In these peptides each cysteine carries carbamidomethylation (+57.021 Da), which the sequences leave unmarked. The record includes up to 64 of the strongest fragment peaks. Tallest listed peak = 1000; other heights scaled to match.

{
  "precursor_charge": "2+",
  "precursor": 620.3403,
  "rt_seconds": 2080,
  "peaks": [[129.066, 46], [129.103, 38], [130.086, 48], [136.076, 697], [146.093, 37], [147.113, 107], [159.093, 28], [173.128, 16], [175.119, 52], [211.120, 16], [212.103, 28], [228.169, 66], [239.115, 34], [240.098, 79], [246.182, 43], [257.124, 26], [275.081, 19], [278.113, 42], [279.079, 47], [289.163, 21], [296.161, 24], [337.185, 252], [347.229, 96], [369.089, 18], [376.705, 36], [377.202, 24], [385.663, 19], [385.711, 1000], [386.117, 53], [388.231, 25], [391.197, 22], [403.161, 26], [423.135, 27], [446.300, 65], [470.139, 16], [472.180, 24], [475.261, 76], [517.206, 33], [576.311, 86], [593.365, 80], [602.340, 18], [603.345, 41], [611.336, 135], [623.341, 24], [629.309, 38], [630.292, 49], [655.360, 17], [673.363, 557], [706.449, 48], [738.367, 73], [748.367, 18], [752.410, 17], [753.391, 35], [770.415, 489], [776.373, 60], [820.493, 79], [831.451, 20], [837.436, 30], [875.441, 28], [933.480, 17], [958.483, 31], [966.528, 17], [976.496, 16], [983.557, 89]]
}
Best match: QQYNLFVTVK
Est. probability: 99%
Formula: C58H90N14O16
Bond coverage: 8 of 9
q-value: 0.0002
Protein match: Cadherin-1 (CDH1, F6Y0D9)
Position in protein: 449-458
Observed mass: 1238.666 Da
Annotation: 129.10 y1-H2O, 130.09 y1-NH3, 136.08 immonium Y, 147.11 y1, 228.17 y2-H2O, 239.12 b2-H2O, 240.10 b2-NH3, 246.18 y2, 257.12 b2, 347.23 y3, 391.20 internal-YNL, 403.16 b3-NH3, 446.30 y4, 517.21 b4-NH3, 593.37 y5, 611.34 parent-H2O++, 629.31 b5-H2O, 630.29 b5-NH3, 706.45 y6, 776.37 b6-H2O, 820.49 y7, 875.44 b7-H2O, 966.53 y8-NH3, 976.50 b8-H2O, 983.56 y8

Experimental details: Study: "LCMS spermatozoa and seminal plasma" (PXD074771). The sample material stems from Equus caballus. Sample details: material: seminal plasma. Proteolytic enzyme: trypsin. Data were collected with HCD fragmentation on Q Exactive HF.